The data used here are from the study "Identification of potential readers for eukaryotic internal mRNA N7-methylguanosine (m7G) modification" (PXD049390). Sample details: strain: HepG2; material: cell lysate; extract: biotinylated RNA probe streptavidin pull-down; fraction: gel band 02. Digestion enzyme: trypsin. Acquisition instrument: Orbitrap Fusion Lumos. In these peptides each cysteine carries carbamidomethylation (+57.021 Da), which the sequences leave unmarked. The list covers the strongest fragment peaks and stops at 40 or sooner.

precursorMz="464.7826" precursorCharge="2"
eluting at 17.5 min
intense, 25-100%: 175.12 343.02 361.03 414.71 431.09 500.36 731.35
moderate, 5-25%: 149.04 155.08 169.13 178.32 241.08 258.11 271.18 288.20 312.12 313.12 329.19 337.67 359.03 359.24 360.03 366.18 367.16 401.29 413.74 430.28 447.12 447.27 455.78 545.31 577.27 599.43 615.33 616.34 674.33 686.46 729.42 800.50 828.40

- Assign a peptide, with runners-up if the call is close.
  {"QNSVVIIR": "near certain"}

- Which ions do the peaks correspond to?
  500.36 y4+; 175.12 y1+; 455.78 parent-H2O++; 686.46 y6+; 401.29 y3+; 599.43 y5+; 288.20 y2+; 313.12 b3-NH3+; 800.50 y7+; 271.18 y2-NH3+

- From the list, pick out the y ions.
  y1, y2, y3, y4, y5, y6 and y7.

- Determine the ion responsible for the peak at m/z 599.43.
  The ion y5+ gives the peak at m/z 599.43; it corresponds to the last 5 residues (VVIIR), charge 1+.

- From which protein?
  ATP-dependent RNA helicase A (DHX9, Q08211), residues 403 to 410.